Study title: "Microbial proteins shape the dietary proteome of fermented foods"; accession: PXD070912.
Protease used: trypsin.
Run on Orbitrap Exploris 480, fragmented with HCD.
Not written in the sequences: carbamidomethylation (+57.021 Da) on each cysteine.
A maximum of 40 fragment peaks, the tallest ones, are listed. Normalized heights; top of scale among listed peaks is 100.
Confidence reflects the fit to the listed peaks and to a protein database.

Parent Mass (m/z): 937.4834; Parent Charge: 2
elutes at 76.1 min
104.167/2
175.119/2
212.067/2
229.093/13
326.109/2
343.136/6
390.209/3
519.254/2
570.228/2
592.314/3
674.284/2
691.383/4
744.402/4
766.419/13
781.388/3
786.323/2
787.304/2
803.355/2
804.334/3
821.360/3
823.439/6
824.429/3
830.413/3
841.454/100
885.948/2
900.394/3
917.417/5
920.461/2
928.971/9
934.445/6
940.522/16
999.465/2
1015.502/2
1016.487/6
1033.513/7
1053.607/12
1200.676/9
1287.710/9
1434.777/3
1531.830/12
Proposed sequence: NNNPFSFLVPPKESQR (confident, 99%)
Modifications: none; Formula: C84H128N24O25; Calculated monoisotopic mass: 1872.9482 Da; Mass error: +2.1 ppm; Explained intensity: 92%; Neutral mass: 1872.952 Da
Annotation: 175.119: y1, 212.067: b2-17, 229.093: b2, 326.109: b3-17, 343.136: b3, 390.209: y3, 519.254: y4, 570.228: b5-17, 592.314: int PFSFL, 674.284: b6, 691.383: int PFSFLV, 744.402: y6, 766.419: y13^2, 803.355: b7-18, 804.334: b7-17, 821.360: b7, 823.439: y14^2, 824.429: y7-17, 841.454: y7, 917.417: b8-17, 928.971: parent-17^2, 934.445: b8, 940.522: y8, 1015.502: b9-18, 1016.487: b9-17, 1033.513: b9, 1053.607: y9, 1200.676: y10, 1287.710: y11, 1434.777: y12, 1531.830: y13